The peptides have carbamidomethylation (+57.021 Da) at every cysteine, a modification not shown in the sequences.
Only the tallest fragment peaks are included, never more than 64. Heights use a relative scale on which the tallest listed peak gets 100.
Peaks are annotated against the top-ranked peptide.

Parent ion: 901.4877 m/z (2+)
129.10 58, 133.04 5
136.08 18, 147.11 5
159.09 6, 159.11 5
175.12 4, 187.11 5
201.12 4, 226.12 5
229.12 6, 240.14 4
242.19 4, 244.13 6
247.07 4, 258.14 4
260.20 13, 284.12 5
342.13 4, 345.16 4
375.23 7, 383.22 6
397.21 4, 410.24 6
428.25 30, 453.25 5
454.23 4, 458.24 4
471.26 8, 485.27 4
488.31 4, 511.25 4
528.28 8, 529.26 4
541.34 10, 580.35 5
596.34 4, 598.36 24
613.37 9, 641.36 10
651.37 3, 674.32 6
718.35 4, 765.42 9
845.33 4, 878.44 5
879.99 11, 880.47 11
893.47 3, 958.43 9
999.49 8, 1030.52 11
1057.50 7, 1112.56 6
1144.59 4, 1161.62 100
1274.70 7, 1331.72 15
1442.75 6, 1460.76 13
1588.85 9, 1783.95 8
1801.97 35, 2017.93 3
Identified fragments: 136.08: immonium Y | 242.19: y2-H2O | 260.20: y2 | 375.23: y3 | 397.21: int. EGIP | 428.25: int. LKEG | 453.25: b4-H2O | 454.23: b4-NH3 | 471.26: b4 | 488.31: y4 | 511.25: b5-NH3 | 528.28: b5 | 613.37: a6 | 641.36: b6 | 651.37: y5 | 674.32: int. PALDNY | 765.42: y6 | 1144.59: y10-NH3 | 1161.62: y10 | 1274.70: y11 | 1331.72: y12 | 1442.75: y13-H2O | 1460.76: y13 | 1588.85: y14 | 1801.97: precursor
Best hit: (carb)-GLKEGIPALDNYLDKL (80%); or GLK(carb)EGIPALDNYLDKL (10%)
The peaks do not settle the modification site.

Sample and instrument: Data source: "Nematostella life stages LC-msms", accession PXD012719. The sample under study is from Nematostella vectensis. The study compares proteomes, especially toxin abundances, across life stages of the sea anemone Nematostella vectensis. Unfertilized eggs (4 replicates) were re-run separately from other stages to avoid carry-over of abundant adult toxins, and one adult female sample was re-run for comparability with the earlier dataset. Protein digestion was performed with trypsin. The experiment used Q Exactive as its mass spectrometer. Fragments with a clear isotope pattern were recalculated as singly charged ions.